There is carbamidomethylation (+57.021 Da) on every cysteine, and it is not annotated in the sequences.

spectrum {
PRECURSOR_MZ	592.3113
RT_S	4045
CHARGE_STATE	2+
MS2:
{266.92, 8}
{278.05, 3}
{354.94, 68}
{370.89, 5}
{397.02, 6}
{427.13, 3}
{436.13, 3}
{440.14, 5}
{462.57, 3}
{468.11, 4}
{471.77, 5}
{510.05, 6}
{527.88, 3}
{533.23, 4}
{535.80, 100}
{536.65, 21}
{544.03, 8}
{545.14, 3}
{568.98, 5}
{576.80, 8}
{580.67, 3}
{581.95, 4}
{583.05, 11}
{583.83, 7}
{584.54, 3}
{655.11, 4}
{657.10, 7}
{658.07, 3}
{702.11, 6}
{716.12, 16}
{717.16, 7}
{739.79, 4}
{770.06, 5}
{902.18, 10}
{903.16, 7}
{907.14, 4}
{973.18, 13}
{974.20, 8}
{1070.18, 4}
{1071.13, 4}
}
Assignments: y5+ 568.98; y7+ 902.18; y8+ 973.18; y9++ 535.80; a4+ 440.14; y6+ or b6+ 716.12; prec-H2O++ 583.05; y7+ isotope 903.16; y8+ isotope 974.20
Rank 1: IPAWFTFSSK
Certainty: high, 99%
Mods: none | Molecular formula: C59H82N12O14 | Calculated monoisotopic mass: 1182.6073 Da | Bonds covered: 4 of 9 | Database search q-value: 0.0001 | Measured neutral mass: 1182.608 Da

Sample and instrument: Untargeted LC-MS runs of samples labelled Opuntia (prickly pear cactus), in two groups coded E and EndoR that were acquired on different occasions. Digestion: trypsin. Precursors were fragmented using CID. Fragments were measured at unit resolution, so match them within 0.5 m/z.